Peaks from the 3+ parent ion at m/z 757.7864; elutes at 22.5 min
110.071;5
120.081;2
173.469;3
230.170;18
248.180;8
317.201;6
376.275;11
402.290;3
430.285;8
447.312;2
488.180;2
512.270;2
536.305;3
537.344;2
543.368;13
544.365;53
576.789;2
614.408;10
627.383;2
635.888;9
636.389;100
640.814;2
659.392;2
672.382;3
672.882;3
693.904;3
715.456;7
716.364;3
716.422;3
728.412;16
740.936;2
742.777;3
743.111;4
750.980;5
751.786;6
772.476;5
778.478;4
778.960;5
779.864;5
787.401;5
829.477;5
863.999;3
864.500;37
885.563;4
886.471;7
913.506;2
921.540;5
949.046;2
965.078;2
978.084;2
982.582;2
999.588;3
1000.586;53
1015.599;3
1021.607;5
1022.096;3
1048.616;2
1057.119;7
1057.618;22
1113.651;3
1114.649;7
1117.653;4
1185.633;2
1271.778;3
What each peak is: [(376.275, "y1"), (447.312, "y2"), (544.365, "y3"), (659.392, "y4"), (716.422, "y5"), (537.344, "y6^2"), (1271.778, "y8"), (636.389, "y8^2"), (693.904, "y9^2"), (778.960, "y11^2"), (829.477, "y12^2"), (921.540, "y14^2"), (978.084, "y15^2"), (317.201, "b1"), (430.285, "b2"), (543.368, "b3"), (614.408, "b4"), (715.456, "b5"), (772.476, "b6"), (885.563, "b7"), (1000.586, "b8"), (778.478, "b11^2"), (864.500, "b13^2"), (627.383, "y8-18^2"), (982.582, "b8-18"), (402.290, "a2"), (751.786, "parent-18^3"), (728.412, "PTK[+229.1629]GD internal"), (230.170, "intact tag")]
Peptide call: [+229.1629]-SLLATGLDPTK[+229.1629]GDPAK[+229.1629]
Posterior probability: 99%
Other candidates: -
Formula: C93[13C]12H178N21[15N]3O30 | Calculated mass: 2270.3454 Da | Mass error: -3.5 ppm | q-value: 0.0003 | From protein: Putative cell wall protein (CTHT_0072510, G0SFX7) | Position in protein: 334-349 | Taxon: Chaetomium thermophilum | Observed mass: 2270.337 Da

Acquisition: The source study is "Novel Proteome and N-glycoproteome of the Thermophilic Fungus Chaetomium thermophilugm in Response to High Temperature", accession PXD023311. Derived from Thermochaetoides thermophila. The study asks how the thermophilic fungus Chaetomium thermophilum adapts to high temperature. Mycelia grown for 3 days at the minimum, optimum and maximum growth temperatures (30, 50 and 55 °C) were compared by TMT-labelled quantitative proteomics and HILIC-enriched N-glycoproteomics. Conditions of this sample: strain: CGMCC 3.17990; material: mycelium; medium: CCM medium; time: 3 days growth; temperature: 30, 50 and 55 °C mixed in one TMT set; fraction: 13. Proteins were cut into peptides with trypsin. MS2 spectra: HCD, acquired on Q Exactive Plus.